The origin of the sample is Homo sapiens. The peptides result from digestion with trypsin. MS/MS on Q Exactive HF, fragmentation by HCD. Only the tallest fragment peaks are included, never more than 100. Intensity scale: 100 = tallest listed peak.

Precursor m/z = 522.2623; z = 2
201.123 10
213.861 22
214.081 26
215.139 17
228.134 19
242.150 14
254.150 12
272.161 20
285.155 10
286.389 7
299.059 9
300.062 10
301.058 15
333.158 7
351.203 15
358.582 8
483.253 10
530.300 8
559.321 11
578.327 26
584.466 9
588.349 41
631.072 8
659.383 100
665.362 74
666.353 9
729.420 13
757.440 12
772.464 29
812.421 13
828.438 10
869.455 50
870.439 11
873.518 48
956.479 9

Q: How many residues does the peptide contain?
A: Peptide length = 10 residues.

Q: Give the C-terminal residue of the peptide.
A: The residue is lysine (K).

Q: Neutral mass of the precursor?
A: 1042.510 Da, calculated as (m/z − 1.00728) × 2.

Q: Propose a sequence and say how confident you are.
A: SSGFSGK[Acetyl]GFK
Probability: 98%

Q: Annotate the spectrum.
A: 214.081: b3-H2O+ | 285.155: int(GK[Acetyl]G) | 351.203: y3+ | 578.327: y5+ | 665.362: y6+ | 812.421: y7+ | 869.455: y8+ | 956.479: y9+

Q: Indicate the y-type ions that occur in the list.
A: y3, y5, y6, y7, y8 and y9.